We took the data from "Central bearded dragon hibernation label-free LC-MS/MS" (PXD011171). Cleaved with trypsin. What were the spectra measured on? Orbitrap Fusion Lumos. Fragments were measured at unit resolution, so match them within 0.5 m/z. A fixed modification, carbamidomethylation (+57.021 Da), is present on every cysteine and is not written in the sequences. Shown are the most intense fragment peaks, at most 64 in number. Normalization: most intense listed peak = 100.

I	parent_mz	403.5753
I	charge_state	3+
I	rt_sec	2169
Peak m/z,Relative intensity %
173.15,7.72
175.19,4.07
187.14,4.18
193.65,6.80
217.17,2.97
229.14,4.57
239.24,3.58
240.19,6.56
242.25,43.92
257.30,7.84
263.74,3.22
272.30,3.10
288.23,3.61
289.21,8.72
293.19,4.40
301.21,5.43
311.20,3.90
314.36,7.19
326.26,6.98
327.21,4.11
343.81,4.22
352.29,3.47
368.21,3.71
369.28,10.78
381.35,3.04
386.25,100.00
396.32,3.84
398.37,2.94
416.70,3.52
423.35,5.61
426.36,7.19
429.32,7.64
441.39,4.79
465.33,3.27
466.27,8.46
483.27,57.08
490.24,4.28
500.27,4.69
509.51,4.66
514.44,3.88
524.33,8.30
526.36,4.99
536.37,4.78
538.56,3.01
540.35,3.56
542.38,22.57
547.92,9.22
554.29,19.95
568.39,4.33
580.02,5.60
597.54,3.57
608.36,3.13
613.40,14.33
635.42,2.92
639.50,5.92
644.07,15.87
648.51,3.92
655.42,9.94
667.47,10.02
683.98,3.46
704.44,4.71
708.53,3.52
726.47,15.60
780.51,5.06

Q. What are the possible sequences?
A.
* TAQKIIAPPGGR (high)

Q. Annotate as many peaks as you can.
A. 175.19: y1, 289.21: y3, 386.25: y4, 483.27: y5, 242.25: y5(2+), 554.29: y6, 667.47: y7, 780.51: y8, 173.15: b2, 301.21: b3, 429.32: b4, 542.38: b5, 655.42: b6, 726.47: b7, 368.21: y4-H2O, 369.28: y4-NH3, 465.33: y5-H2O, 466.27: y5-NH3, 524.33: b5-H2O

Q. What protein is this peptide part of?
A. Dihydropyrimidinase-related protein 4 isoform X1 (DPYSL4, A0ABM5G1G1), residues 671 to 682.

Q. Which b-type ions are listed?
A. b2, b3, b4, b5, b6 and b7.